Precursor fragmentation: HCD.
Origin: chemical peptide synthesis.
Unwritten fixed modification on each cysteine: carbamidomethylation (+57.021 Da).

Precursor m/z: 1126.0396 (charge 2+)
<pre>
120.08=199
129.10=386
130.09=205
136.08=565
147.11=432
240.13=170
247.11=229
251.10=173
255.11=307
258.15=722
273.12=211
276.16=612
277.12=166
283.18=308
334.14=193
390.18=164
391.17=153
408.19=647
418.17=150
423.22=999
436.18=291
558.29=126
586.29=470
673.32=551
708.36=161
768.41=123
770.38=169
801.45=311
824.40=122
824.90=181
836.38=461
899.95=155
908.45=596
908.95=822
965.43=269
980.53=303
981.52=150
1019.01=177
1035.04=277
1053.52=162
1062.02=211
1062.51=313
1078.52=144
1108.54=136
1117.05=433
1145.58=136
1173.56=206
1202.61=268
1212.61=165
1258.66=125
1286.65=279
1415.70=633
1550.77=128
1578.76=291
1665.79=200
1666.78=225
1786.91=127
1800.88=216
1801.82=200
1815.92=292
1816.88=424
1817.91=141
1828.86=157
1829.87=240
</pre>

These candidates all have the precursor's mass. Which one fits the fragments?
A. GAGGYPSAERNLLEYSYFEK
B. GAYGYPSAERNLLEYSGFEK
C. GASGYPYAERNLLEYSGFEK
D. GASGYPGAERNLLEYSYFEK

Which one? D, GASGYPGAERNLLEYSYFEK. Compare the matched b and y ions: 16 for A, 5 for B, 9 for C and 20 for D.

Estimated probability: 99%
Fragment ions: 120.08 imm. F, 129.10 y1-H2O, 130.09 y1-NH3, 136.08 imm. Y, 147.11 y1, 251.10 internal-YS, 255.11 b4-H2O, 258.15 y2-H2O, 273.12 b4, 276.16 y2, 277.12 internal-FE, 408.19 a5, 418.17 b5-H2O, 423.22 y3, 436.18 b5, 586.29 y4, 673.32 y5, 708.36 b14(2+), 824.40 b16-H2O(2+), 824.90 b16-H2O(2+) 13C, 836.38 y6, 899.95 y15-NH3(2+), 908.45 y15(2+), 908.95 y15(2+) 13C, 965.43 y7, 1062.02 y18(2+), 1062.51 y18(2+) 13C, 1078.52 y8, 1117.05 precursor-H2O(2+), 1173.56 b12, 1258.66 a13, 1286.65 b13, 1415.70 b14, 1550.77 a15, 1578.76 b15, 1665.79 b16, 1666.78 b16 13C, 1815.92 y15, 1828.86 b17, 1829.87 b17 13C